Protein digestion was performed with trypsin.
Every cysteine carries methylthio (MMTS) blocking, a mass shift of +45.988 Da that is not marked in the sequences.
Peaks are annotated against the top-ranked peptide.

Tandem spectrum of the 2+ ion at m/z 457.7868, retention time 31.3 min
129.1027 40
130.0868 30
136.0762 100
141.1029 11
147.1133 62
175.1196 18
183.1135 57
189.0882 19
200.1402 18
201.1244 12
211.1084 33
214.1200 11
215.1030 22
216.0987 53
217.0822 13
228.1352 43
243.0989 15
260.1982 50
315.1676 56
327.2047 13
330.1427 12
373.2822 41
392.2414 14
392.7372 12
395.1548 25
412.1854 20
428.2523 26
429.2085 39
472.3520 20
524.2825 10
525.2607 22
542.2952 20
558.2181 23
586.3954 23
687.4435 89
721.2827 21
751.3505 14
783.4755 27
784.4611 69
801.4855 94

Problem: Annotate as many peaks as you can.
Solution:
  129.1027 y1-H2O
  130.0868 y1-NH3
  147.1133 y1
  200.1402 a2
  211.1084 b2-NH3
  214.1200 internal NV
  216.0987 internal NT
  228.1352 b2
  260.1982 y2
  315.1676 internal TNV
  327.2047 internal NVI
  330.1427 internal NTN
  373.2822 y3
  392.2414 y7-H2O++
  392.7372 y7-NH3++
  428.2523 internal TNVI
  429.2085 internal NTNV
  472.3520 y4
  524.2825 b5-H2O
  542.2952 b5
  586.3954 y5
  687.4435 y6
  783.4755 y7-H2O
  784.4611 y7-NH3
  801.4855 y7

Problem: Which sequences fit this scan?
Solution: LNTNVILK
Est. probability: 0.99
Other contenders: none found